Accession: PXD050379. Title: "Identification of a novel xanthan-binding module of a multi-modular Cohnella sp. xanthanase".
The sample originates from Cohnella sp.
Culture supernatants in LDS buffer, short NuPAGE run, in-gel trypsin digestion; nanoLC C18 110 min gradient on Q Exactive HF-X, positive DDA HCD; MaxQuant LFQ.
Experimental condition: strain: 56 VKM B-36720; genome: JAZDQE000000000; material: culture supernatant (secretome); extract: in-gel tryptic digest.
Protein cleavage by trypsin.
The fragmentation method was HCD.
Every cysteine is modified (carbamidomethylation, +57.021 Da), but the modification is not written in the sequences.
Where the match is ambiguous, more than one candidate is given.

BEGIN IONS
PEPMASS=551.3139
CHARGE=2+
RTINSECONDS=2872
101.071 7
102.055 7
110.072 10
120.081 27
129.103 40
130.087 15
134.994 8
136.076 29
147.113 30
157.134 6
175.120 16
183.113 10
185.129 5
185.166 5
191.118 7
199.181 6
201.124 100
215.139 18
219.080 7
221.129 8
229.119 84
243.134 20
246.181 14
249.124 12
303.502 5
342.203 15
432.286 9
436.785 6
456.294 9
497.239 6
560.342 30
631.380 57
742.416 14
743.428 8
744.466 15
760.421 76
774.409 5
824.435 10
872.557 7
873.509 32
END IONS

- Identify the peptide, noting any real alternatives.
  DLIEAGASVVK [very strong, 99%]

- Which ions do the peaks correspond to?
  102.055	immonium E
129.103	y1-H2O+
130.087	y1-NH3+
147.113	y1+
201.124	a2+
215.139	int(IE-CO)
229.119	b2+
243.134	int(IE)
246.181	y2+
342.203	b3+
432.286	y4+
560.342	y6+
631.380	y7+
742.416	y8-H2O+
760.421	y8+
873.509	y9+

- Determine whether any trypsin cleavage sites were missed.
  There are none.